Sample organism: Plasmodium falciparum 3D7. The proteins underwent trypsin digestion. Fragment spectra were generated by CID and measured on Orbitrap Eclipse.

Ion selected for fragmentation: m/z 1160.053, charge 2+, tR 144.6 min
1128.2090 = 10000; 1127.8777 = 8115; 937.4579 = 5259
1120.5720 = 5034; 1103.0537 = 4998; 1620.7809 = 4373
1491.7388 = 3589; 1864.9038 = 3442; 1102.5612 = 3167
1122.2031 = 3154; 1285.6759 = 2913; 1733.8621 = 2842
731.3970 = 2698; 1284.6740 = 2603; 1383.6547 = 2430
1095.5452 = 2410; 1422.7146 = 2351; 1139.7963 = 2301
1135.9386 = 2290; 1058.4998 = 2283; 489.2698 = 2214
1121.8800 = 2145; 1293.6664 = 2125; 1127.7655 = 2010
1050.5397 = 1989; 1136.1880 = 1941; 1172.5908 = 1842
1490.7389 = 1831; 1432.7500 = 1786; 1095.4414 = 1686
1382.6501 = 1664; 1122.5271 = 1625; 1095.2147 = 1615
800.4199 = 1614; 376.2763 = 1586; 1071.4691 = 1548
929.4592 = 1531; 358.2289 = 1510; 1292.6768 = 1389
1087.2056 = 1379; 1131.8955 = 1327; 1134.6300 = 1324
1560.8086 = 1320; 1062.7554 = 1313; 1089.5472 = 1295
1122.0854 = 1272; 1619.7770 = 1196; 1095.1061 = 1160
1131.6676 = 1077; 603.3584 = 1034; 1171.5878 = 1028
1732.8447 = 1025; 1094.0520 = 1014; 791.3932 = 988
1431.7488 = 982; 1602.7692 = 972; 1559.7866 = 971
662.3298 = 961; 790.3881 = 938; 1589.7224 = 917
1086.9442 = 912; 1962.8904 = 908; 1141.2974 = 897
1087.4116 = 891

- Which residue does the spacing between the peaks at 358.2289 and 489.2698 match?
  They sit 131.0409 apart, and that matches methionine (M) (residue mass 131.0405).

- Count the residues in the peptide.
  Its length is 16 residues.

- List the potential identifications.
  (+229.16)-QMLES(+79.97)EELIFQNEMLR (confident, 99%)

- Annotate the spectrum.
  b1 at 358.2289 | b2 at 489.2698 | y5 at 662.3298 | b4 at 731.3970 | y6 at 790.3881 | b5-H3PO4 at 800.4199 | b6-H3PO4 at 929.4592 | y7 at 937.4579 | y8 at 1050.5397 | b7-H3PO4 at 1058.4998 | b8-H3PO4 at 1171.5878 | b9-H3PO4 at 1284.6740 | b9-H3PO4 isotope at 1285.6759 | y10 at 1292.6768 | b9 at 1382.6501 | b9 isotope at 1383.6547 | b10-H3PO4 at 1431.7488 | y12-H3PO4 at 1490.7389 | b11-H3PO4 at 1559.7866 | y13-H3PO4 at 1619.7770 | y14-H3PO4 at 1732.8447